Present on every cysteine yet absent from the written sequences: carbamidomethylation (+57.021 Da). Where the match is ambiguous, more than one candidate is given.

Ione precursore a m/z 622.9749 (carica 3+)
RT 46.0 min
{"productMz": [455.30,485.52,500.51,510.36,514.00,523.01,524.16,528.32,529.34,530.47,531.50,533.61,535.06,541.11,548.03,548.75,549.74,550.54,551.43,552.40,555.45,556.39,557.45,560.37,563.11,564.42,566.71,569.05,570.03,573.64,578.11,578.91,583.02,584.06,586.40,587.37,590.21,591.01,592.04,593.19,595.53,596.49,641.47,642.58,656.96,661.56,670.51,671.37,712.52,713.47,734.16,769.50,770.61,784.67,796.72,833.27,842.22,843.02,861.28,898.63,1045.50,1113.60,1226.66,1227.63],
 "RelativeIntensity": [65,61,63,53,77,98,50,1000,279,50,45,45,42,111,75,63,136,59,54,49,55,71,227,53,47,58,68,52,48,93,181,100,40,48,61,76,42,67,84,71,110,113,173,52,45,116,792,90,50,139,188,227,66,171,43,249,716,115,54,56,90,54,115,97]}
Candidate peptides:
1) AIDTGASHDTEGAIPGVQK, probability 99%
PTMs: none; Formula: C78H127N23O30; Calculated monoisotopic mass: 1865.9119 Da; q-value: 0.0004; Source protein: Endo-1,4-beta-glucanase (celM, Q601F0); Protein positions: 232-250; Observed mass: 1865.903 Da; Order taken from the database: A1-I2, G5-D9, T10-E11, P15-K19
Identified fragments: y10^2 (500.51), y5-H2O (510.36), y5 (528.32), b11^2 (549.74), b12^2 (578.11), y6 (641.47), y6 13C (642.58), b14-H2O^2 or y13-NH3^2 (661.56), b14^2 (670.51), y7 (712.52), y15^2 (734.16), y8 (769.50), y8 13C (770.61), y16^2 (784.67), y17^2 (842.22), b13 (1226.66), b13 13C (1227.63)

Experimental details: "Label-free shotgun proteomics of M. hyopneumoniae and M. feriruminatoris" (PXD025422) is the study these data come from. The study covers Mesomycoplasma hyopneumoniae 232 and Mycoplasma feriruminatoris. Recorded for this sample: strain: 232; material: cells; medium: Hayflick medium without glucose with 0.5% sodium pyruvate; time: 48 h growth. Proteins were subjected to digestion with trypsin. Instrument and fragmentation method: LTQ Orbitrap Velos, CID. Fragment m/z values are accurate only to about 0.5.